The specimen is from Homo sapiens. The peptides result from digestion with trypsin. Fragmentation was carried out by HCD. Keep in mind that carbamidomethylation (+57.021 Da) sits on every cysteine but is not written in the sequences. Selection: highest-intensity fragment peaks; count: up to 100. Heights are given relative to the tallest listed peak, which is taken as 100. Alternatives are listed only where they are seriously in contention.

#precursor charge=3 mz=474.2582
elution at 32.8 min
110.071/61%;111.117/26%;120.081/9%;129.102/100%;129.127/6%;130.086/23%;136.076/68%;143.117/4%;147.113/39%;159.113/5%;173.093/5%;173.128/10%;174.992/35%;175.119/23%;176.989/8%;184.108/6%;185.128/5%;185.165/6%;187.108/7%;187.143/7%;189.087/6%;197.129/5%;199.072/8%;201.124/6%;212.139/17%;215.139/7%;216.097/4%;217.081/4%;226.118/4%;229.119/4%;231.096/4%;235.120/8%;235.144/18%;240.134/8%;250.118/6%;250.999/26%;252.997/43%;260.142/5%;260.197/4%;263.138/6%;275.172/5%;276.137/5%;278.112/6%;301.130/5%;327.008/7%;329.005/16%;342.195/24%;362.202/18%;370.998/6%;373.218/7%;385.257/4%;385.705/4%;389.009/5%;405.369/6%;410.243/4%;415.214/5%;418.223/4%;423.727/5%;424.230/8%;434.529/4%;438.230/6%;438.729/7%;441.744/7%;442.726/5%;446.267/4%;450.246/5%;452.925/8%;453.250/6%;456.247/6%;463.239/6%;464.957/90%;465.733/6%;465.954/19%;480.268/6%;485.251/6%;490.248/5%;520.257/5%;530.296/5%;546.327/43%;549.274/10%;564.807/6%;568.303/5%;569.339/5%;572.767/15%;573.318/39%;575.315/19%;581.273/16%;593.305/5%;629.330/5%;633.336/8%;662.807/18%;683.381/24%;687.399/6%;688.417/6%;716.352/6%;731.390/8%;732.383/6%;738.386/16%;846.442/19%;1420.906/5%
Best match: M[+15.9949]KSVIYHALSQK, firm, 99%
Modifications: oxidation on M1
Calculated monoisotopic mass: 1419.7544 Da
Matched intensity: 44%
Cleavages seen: 8 of 11
Precursor neutral mass: 1419.753 Da
Order not shown by the fragments: M1-K2, S3-V4, A8-L9
Fragment matches:
* 129.102 = y1-H2O
* 136.076 = Imm-Y
* 110.071 = Imm-H
* 546.327 = y5
* 147.113 = y1
* 573.318 = y10++
* 342.195 = y6++
* 683.381 = y6
* 130.086 = y1-NH3
* 846.442 = y7
* 575.315 = b5
* 362.202 = y3
* 212.139 = b2-CH4SO
* 738.386 = b6
* 452.925 = parent-CH4SO+++
* 438.729 = b7++ isotope
* 438.230 = b7++
* 485.251 = int. IYHA
* 480.268 = y8++
* 173.093 = y3-NH3++
* 423.727 = y7++
* 415.214 = y7-NH3++
* 275.172 = y2
* 276.137 = b2